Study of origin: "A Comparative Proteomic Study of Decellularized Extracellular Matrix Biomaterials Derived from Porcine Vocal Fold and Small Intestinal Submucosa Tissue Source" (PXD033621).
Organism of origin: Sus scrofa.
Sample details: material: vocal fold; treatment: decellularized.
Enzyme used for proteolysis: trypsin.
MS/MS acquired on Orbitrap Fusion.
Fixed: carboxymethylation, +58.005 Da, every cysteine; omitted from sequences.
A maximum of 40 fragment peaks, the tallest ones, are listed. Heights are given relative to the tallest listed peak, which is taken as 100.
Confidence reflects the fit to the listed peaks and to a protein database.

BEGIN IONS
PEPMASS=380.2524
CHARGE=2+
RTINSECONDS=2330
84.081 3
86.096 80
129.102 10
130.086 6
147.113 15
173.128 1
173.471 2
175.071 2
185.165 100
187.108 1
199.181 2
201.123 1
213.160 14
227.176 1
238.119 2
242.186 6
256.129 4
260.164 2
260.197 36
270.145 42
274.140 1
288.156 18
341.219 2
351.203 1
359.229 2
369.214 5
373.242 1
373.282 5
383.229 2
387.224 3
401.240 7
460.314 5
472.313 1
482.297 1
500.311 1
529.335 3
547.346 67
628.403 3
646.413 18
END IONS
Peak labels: 147.113: y1+ +K | 260.197: y2+ +L | 373.282: y3+ +I | 460.314: y4+ +S | 547.346: y5+ +S | 646.413: y6+ +V | 213.160: b2+ +LV | 387.224: b4+ +SS | 500.311: b5+ +I | 129.102: y1-H2O+ | 130.086: y1-NH3+ | 242.186: y2-H2O+ | 529.335: y5-H2O+ | 628.403: y6-H2O+ | 369.214: b4-H2O+ | 482.297: b5-H2O+ | 185.165: a2+ | 359.229: a4+ | 472.313: a5+ | 173.128: internal SI-CO | 175.071: internal SS | 187.108: internal VS | 199.181: internal IL-CO | 201.123: internal SI | 227.176: internal IL | 256.129: internal VSS-H2O | 270.145: internal SSI-H2O | 274.140: internal VSS | 288.156: internal SSI | 401.240: internal SSIL | 84.081: K-NH3 immonium | 86.096: L/I immonium
Best hit: LVSSILK
Chance of being right: 0.98
Not ruled out: none
PTMs: none
Chemical formula: C35H66N8O10
Theoretical neutral mass: 758.4902 Da
Mass error: +0.1 ppm
Cleavages seen: 6 of 6
Order taken from the database: none